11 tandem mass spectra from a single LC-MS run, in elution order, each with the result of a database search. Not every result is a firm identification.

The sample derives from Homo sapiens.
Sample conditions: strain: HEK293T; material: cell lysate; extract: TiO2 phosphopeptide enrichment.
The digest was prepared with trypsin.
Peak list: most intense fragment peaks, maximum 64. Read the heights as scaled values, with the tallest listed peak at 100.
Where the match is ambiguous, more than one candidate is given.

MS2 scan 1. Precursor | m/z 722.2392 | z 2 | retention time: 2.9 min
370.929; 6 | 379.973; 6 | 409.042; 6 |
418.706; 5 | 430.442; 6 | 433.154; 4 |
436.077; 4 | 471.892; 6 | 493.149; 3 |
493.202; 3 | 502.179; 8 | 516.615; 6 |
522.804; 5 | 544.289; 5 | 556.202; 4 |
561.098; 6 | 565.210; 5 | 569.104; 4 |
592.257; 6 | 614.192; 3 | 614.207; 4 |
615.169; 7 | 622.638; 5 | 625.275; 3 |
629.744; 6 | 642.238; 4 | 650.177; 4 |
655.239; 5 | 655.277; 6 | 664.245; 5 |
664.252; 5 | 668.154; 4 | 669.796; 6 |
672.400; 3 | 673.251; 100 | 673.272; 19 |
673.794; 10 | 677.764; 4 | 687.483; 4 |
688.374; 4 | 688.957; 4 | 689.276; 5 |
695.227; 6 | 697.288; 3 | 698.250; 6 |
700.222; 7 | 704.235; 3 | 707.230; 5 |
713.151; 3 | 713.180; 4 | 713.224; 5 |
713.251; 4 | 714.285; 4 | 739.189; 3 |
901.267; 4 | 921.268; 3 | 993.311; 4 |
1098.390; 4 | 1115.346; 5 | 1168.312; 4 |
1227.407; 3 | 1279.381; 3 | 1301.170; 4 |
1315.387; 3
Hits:
#1 SEESS[Phospho]HY[Phospho]STEK (prob. 0.35)
#2 SEESSHY[Phospho]S[Phospho]TEK (prob. 0.35)
#3 SEESSHY[Phospho]ST[Phospho]EK (prob. 0.10)
#4 SEESS[Phospho]HYS[Phospho]TEK (prob. 0.05)
The fragments leave the site open.
Protein's organism: Homo sapiens | Observed mass: 1442.464 Da
Matched peaks for the leading candidate: 433.154 b4, 502.179 b5-H3PO4, 565.210 y9-H3PO4++, 614.207 y9++, 629.744 y10-H3PO4++, 673.251 parent-H3PO4++, 713.224 parent-H2O++, 993.311 y7-H2O, 1168.312 b9, 1227.407 y9

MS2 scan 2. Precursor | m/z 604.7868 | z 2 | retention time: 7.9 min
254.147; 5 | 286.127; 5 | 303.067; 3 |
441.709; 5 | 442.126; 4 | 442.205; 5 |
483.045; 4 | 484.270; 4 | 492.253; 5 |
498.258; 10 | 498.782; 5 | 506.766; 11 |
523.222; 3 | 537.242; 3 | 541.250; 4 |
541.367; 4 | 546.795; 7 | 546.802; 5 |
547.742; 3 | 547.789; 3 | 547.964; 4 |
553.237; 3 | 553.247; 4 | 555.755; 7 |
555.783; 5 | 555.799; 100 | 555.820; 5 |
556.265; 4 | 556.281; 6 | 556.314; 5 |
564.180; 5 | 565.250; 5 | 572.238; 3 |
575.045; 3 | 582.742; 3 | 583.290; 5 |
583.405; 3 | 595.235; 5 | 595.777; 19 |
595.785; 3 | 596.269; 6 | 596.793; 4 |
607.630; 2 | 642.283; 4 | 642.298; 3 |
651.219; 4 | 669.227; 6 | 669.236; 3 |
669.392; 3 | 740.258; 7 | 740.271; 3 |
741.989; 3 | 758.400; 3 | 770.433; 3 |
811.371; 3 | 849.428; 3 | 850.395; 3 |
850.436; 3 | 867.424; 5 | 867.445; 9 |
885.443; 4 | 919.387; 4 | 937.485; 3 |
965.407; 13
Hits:
#1 RDS[Phospho]TEAPKPK (prob. 0.85)
#2 RDST[Phospho]EAPKPK (prob. 0.10)
The fragments leave the site open.
Precursor error: -0.6 ppm | Intensity explained: 42% | Bond coverage: 5 of 9 | Protein's organism: Homo sapiens | Observed mass: 1207.559 Da
Matched peaks for the leading candidate: 286.127 b5-H3PO4++, 442.205 b4-H3PO4, 523.222 b9-NH3++, 555.799 parent-H3PO4++, 595.785 parent-H2O++, 596.269 parent-NH3++, 642.283 b6-H3PO4, 651.219 b5-H2O, 669.227 b5, 669.392 y6, 740.258 b6, 770.433 y7, 867.424 b8-H3PO4, 965.407 b8

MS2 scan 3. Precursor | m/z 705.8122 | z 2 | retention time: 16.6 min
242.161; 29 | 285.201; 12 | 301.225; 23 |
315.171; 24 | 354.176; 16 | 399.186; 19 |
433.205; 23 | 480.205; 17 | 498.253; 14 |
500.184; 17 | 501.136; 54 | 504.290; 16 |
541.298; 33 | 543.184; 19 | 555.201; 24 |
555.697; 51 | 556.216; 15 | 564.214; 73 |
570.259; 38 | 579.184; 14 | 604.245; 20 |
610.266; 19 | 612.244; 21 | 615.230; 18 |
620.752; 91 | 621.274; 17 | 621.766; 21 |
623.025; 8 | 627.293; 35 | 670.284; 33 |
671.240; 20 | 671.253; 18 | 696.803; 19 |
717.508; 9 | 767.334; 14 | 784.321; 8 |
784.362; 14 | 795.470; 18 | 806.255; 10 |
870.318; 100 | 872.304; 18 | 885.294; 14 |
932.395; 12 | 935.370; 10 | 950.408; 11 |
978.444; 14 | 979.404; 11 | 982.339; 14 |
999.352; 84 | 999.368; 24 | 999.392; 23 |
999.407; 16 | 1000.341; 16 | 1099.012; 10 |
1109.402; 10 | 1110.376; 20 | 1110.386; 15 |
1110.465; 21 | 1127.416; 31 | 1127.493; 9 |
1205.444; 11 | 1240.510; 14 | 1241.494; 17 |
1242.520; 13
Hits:
#1 AVLQEY[Phospho]GHEER (prob. 0.90)
Precursor error: +8.6 ppm | Intensity explained: 54% | Bond coverage: 8 of 10 | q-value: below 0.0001 | Protein's organism: Homo sapiens | Observed mass: 1409.610 Da
Matched peaks: 433.205 y3, 500.184 y7++, 501.136 int(QEY[Phospho]), 541.298 b5, 555.201 y8-H2O++, 555.697 y8-NH3++, 564.214 y8++, 570.259 y4, 610.266 y5-NH3, 612.244 y9-NH3++, 620.752 y9++, 627.293 y5, 670.284 y10++, 696.803 parent-H2O++, 784.321 b6, 870.318 y6, 982.339 y7-NH3, 999.352 y7, 1109.402 y8-H2O, 1110.386 y8-NH3, 1127.416 y8, 1240.510 y9

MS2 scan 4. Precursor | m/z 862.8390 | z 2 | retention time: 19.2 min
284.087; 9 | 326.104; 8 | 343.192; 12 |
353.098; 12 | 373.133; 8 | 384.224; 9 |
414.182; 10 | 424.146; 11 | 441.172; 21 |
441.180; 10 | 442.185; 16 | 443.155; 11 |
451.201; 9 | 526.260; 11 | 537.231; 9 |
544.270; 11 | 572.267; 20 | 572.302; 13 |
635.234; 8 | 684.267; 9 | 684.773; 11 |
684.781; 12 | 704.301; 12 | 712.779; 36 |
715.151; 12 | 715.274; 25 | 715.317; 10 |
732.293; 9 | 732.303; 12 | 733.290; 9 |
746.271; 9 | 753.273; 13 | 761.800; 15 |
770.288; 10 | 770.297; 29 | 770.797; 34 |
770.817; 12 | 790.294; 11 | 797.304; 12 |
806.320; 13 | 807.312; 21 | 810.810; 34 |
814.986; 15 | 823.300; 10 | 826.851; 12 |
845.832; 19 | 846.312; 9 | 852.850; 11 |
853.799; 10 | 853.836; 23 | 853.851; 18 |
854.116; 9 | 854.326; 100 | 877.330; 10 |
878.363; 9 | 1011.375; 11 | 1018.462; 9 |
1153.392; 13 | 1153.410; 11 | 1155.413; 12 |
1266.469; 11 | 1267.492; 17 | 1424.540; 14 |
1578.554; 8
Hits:
#1 NADGTIC[Carbamidomethyl]YDSTHY[Phospho]K (prob. 0.70)
#2 NADGTIC[Carbamidomethyl]Y[Phospho]DSTHYK (prob. 0.25)
The fragments leave the site open.
Protein's organism: Homo sapiens | Observed mass: 1723.663 Da
Matched peaks for the leading candidate: 284.087 b3-NH3, 441.172 b5-H2O, 544.270 a6, 572.267 b6, 684.267 y10++, 684.773 y10++ isotope, 704.301 a7, 712.779 y11++, 715.274 y5, 732.303 b7, 770.297 y12++, 770.797 y12++ isotope, 797.304 y13-NH3++, 853.836 parent-H2O++, 854.326 parent-NH3++, 1153.410 y8, 1266.469 y9, 1424.540 y11, 1578.554 b13

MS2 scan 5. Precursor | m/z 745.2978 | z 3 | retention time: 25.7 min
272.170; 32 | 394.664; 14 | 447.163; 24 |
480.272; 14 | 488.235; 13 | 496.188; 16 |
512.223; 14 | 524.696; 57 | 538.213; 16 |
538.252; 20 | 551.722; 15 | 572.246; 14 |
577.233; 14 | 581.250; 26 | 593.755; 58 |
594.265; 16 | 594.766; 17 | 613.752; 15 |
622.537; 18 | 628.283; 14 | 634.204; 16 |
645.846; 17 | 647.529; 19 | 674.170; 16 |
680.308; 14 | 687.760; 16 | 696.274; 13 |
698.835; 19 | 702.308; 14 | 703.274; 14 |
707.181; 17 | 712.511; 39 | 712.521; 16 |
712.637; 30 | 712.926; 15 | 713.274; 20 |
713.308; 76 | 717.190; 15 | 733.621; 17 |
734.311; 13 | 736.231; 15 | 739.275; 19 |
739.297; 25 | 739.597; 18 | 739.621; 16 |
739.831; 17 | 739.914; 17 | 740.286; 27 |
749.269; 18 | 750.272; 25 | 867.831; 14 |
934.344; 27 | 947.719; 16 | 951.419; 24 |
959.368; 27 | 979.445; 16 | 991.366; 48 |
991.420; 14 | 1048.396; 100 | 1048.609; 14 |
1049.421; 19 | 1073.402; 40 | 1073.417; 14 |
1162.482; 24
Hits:
#1 HSMGPGGYGDNLGGGQM[Oxidation]Y[Phospho]SPR (prob. 0.90)
Precursor error: -0.1 ppm | Intensity explained: 37% | Bond coverage: 7 of 20 | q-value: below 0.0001 | Protein's organism: Homo sapiens | Observed mass: 2232.872 Da
Matched peaks: 272.170 y2, 496.188 y8++, 524.696 y9++, 572.246 y10-H2O++, 581.250 y10++, 593.755 b12++, 613.752 b13-NH3++, 712.637 parent-H3PO4+++, 734.311 b16-H2O++, 739.297 parent-H2O+++, 739.621 parent-NH3+++, 749.269 y5, 934.344 y7, 959.368 b10, 991.366 y8, 1048.396 y9, 1073.417 b11

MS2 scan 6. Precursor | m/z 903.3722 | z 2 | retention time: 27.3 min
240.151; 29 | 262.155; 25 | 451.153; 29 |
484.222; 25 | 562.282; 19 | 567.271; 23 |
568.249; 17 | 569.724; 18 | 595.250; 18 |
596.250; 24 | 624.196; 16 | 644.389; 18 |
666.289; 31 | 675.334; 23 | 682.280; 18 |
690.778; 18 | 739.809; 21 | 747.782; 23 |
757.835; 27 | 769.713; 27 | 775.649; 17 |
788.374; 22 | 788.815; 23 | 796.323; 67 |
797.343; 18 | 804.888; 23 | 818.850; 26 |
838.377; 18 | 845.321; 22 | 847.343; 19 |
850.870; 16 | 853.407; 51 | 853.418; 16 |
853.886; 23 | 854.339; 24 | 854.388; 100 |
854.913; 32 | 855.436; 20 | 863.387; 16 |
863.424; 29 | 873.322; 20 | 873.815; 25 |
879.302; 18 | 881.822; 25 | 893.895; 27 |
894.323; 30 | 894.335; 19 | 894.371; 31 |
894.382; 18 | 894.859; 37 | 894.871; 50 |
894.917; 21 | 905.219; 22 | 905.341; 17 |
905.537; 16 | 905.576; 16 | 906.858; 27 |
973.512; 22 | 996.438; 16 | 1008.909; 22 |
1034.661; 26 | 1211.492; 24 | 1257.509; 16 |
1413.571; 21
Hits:
#1 VDENHSEFTLY[Phospho]ESR (prob. 0.85)
Precursor error: -0.4 ppm | Intensity explained: 25% | Bond coverage: 4 of 13 | Protein's organism: Homo sapiens | Observed mass: 1804.730 Da
Matched peaks: 262.155 y2, 595.250 b5, 682.280 b6, 796.323 y12++, 845.321 y13-NH3++, 854.388 parent-H3PO4++, 894.371 parent-H2O++, 894.859 parent-NH3++, 894.871 parent-H2O++ isotope, 1211.492 y9

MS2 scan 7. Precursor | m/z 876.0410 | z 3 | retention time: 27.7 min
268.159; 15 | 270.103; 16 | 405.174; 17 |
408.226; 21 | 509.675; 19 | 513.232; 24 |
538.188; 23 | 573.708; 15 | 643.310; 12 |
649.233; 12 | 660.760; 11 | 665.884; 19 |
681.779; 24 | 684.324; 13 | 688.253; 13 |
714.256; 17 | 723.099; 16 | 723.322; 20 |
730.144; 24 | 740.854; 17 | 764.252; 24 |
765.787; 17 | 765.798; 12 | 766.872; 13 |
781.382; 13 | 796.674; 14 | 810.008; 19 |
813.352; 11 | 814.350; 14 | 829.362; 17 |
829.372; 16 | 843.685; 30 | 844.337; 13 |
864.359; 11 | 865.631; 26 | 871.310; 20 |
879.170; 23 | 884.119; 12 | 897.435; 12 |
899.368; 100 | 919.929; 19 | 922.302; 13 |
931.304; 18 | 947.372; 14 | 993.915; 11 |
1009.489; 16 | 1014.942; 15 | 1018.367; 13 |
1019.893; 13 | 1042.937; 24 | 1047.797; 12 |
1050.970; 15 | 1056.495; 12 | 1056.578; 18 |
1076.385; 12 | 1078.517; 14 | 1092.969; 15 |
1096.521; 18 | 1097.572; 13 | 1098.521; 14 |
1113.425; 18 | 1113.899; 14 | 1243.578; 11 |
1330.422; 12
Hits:
#1 GTEAGQVGEPGIPTGEAGPSC[Carbamidomethyl]SS[Phospho]ASDK (prob. 0.20)
#2 GTEAGQVGEPGIPTGEAGPSC[Carbamidomethyl]S[Phospho]SASDK (prob. 0.20)
#3 GTEAGQVGEPGIPTGEAGPSC[Carbamidomethyl]SSAS[Phospho]DK (prob. 0.10)
#4 GTEAGQVGEPGIPTGEAGPS[Phospho]C[Carbamidomethyl]SSASDK (prob. 0.10)
The fragments leave the site open.
Observed mass: 2625.101 Da
Matched peaks for the leading candidate: 509.675 y9++, 513.232 int(PTGEAG), 538.188 y10++, 573.708 y11++, 643.310 b7, 765.798 y15++, 829.372 b9, 899.368 y18++, 1018.367 y9, 1078.517 b12-H2O, 1096.521 b12

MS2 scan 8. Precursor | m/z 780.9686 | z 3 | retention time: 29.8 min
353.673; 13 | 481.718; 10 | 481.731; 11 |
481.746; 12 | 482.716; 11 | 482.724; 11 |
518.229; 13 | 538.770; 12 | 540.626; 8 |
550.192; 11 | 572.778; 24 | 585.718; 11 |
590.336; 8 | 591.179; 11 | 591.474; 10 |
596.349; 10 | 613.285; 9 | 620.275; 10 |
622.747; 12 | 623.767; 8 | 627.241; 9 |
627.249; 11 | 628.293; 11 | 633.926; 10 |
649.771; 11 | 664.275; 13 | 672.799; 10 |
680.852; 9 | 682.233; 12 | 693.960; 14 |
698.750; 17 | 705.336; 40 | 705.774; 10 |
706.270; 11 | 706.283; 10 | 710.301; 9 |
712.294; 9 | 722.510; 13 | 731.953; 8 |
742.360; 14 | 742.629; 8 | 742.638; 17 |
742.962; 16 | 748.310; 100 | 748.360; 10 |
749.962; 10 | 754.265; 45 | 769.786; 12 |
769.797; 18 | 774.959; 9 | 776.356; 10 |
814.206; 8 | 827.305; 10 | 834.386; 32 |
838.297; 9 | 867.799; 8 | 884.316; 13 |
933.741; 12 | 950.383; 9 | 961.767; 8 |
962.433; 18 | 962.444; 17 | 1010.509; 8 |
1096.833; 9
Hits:
#1 DEENHEESES[Phospho]LQEDMLGNR (prob. 0.80)
#2 DEENHEES[Phospho]ESLQEDMLGNR (prob. 0.10)
The fragments leave the site open.
Protein's organism: Homo sapiens | Observed mass: 2339.884 Da
Matched peaks for the leading candidate: 481.718 y8++, 550.192 b9++, 572.778 y10-H3PO4++, 705.336 y6, 742.629 y18+++, 742.962 y18+++ isotope, 748.310 parent-H3PO4+++, 754.265 b6, 769.797 b13-H3PO4++, 774.959 parent-H2O+++, 827.305 b14-H3PO4++, 834.386 y7, 867.799 b14-NH3++, 962.433 y8

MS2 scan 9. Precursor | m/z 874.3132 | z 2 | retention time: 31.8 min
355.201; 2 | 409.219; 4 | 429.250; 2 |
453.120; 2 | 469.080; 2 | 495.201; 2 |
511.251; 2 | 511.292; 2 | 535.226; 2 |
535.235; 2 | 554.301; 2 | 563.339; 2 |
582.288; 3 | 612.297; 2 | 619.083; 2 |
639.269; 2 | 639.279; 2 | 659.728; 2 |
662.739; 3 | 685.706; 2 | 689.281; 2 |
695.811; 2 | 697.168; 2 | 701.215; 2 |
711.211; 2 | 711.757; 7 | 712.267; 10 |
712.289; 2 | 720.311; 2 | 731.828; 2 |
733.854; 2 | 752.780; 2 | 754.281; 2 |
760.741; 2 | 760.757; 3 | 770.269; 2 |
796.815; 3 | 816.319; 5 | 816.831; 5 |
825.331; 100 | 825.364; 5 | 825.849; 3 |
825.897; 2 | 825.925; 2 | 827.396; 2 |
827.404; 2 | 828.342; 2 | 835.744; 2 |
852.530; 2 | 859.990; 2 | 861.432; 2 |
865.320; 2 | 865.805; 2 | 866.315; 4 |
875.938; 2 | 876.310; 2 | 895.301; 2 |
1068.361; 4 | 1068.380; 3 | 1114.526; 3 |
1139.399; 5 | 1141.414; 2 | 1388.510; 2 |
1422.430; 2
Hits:
#1 GGLVS[Phospho]DAY[Phospho]GEDDFSR (prob. 0.99)
Precursor error: -3.3 ppm | Intensity explained: 55% | Bond coverage: 7 of 14 | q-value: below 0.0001 | Protein's organism: Homo sapiens | Observed mass: 1746.612 Da
Matched peaks: 409.219 y3, 511.251 b6-H3PO4, 582.288 b7-H3PO4, 639.269 y5, 711.211 y11++, 711.757 y12-H3PO4++, 760.757 y12++, 796.815 y14-H3PO4++, 825.331 y7, 865.805 parent-NH3++, 1068.361 y8, 1139.399 y9, 1388.510 b13-H3PO4

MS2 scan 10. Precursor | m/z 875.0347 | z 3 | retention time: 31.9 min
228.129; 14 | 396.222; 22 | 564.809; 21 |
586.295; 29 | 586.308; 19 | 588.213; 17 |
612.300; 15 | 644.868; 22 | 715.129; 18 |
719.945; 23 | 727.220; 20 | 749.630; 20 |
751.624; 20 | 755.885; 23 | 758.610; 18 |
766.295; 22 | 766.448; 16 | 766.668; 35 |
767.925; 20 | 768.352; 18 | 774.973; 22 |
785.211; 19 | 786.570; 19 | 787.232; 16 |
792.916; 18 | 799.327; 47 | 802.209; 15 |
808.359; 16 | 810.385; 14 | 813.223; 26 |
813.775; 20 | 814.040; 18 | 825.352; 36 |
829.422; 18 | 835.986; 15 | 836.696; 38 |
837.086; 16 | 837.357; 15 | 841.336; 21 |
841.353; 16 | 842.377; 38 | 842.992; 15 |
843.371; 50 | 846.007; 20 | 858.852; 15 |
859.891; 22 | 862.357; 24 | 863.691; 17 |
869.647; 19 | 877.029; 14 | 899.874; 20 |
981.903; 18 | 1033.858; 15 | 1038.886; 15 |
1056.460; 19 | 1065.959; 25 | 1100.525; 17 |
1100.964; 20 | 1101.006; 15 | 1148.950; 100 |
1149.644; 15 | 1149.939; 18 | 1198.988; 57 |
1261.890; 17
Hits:
#1 NLVS[Phospho]PAY[Phospho]C[Carbamidomethyl]TQESREEIPGGEAR (prob. 0.35)
#2 NLVS[Phospho]PAYC[Carbamidomethyl]TQES[Phospho]REEIPGGEAR (prob. 0.10)
#3 NLVSPAY[Phospho]C[Carbamidomethyl]TQES[Phospho]REEIPGGEAR (prob. 0.10)
The fragments leave the site open.
Observed mass: 2622.082 Da
Matched peaks for the leading candidate: 396.222 b4-H3PO4, 586.295 y6, 799.327 y20+++, 842.377 parent-H3PO4+++, 859.891 y15++, 1056.460 y18-H2O++, 1148.950 y19++

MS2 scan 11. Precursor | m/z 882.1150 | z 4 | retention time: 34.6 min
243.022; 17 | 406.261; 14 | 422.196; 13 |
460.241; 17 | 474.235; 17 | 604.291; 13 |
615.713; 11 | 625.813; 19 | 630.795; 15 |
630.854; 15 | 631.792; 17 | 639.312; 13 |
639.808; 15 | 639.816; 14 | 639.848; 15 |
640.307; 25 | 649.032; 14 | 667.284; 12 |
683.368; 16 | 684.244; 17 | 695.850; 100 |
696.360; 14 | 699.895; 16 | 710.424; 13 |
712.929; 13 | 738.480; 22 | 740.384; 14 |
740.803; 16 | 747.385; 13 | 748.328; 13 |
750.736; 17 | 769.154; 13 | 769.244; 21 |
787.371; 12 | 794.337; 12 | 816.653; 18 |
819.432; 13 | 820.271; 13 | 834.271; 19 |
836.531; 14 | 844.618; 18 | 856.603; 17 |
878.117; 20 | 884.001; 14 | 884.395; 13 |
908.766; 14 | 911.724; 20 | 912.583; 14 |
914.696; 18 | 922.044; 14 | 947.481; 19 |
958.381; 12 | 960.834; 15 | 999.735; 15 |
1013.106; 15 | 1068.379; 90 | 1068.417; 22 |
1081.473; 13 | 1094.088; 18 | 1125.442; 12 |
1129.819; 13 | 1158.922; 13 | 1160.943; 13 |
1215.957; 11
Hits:
#1 M[Oxidation]LPHAPGVQMQAIPEDAVHEDS[Phospho]GDEDGEDPDK (prob. 0.55)
Observed mass: 3524.431 Da
Matched peaks: 474.235 b9++, 630.795 b12-NH3++, 639.312 b12++, 639.808 b12++ isotope, 639.816 b12++ isotope, 695.850 b13++, 816.653 y22+++, 819.432 b8, 947.481 b9, 1068.379 y19++, 1215.957 y22-NH3++